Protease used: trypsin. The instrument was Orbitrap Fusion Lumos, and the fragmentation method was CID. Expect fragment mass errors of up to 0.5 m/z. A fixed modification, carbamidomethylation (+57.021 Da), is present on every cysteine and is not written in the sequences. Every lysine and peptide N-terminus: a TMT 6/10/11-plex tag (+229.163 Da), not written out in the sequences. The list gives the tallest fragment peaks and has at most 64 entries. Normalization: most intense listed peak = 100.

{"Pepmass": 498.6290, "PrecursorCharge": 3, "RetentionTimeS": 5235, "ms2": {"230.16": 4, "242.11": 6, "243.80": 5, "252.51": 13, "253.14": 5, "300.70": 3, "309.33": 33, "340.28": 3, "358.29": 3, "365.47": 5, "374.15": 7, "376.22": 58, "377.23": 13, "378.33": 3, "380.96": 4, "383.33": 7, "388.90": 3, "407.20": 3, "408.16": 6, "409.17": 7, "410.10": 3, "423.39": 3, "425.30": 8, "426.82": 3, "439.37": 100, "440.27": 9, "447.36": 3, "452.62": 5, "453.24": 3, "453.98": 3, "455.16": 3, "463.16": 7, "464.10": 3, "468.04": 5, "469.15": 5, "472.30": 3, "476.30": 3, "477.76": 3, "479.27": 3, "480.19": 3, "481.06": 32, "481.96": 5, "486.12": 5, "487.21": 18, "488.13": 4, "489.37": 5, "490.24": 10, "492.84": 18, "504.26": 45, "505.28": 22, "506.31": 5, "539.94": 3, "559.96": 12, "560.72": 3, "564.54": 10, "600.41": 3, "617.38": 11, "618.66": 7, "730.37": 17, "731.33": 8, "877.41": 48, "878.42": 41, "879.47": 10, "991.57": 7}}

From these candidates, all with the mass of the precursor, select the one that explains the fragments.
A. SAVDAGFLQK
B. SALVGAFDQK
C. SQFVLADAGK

SAVDAGFLQK, candidate A. Per candidate, the matched b and y ions number 8 for A, 6 for B and 3 for C.

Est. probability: 98%
Matched peaks: y(2)^2+ (252.51), y(3)^2+ (309.33), y(1) (376.22), y(1) M+1 (377.23), b(7)^2+ (439.37), precursor-18^3+ (492.84), y(2) (504.26), b(9)^2+ (559.96), y(3) (617.38), b(6) (730.37), b(6) M+1 (731.33), b(7) (877.41)